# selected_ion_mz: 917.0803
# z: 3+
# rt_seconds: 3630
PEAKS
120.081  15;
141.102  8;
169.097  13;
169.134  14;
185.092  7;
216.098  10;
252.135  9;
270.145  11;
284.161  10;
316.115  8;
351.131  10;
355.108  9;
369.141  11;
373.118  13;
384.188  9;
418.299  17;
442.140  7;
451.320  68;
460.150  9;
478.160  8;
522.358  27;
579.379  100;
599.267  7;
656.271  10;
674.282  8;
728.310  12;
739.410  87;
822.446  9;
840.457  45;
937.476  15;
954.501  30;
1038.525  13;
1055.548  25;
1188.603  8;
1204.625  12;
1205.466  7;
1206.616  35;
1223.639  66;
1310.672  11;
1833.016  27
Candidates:
1) ETC(cam)SPVSEGEEFSSPATNTC(cam)GAK(tmtpro) - almost certain
Mods: carbamidomethylation on C3, carbamidomethylation on C20 and a TMTpro tag on K23; Calculated mass: 2748.2179 Da; Precursor error: +0.4 ppm; Measured neutral mass: 2748.219 Da; Residues the ladder does not order: E1-S4, P5-V6, S7-E11, F12-S13, P15-A16
Fragment matches: 579.379: y3; 739.410: y4; 451.320: y1; 1223.639: y9; 840.457: y5; 1206.616: y9-NH3; 954.501: y6; 522.358: y2; 1055.548: y7; 937.476: y6-NH3; 120.081: imm(F); 1038.525: y7-NH3; 169.097: internal-PA; 373.118: b3-H2O; 270.145: internal-PAT; 1310.672: y10; 656.271: b6-H2O; 284.161: internal-SPV; 216.098: internal-TN; 252.135: internal-PAT-H2O; 822.446: y5-H2O; 460.150: b4-H2O; 384.188: internal-PATN; 674.282: b6; 316.115: internal-EGE; 141.102: internal-PA-CO; 478.160: b4; 1205.466: b11; 185.092: internal-SP; 599.267: internal-PVSEGE

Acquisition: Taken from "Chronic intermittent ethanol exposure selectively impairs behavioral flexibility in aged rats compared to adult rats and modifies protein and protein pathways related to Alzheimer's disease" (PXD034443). The sample is from Rattus norvegicus. Recorded for this sample: material: hippocampus; time: young adult (8 weeks old at start); tmt mix: ethanol gavage and water gavage rats; fraction: 3. Digestion of the proteins employed trypsin. The mass spectrometer used for acquisition was Q Exactive HF.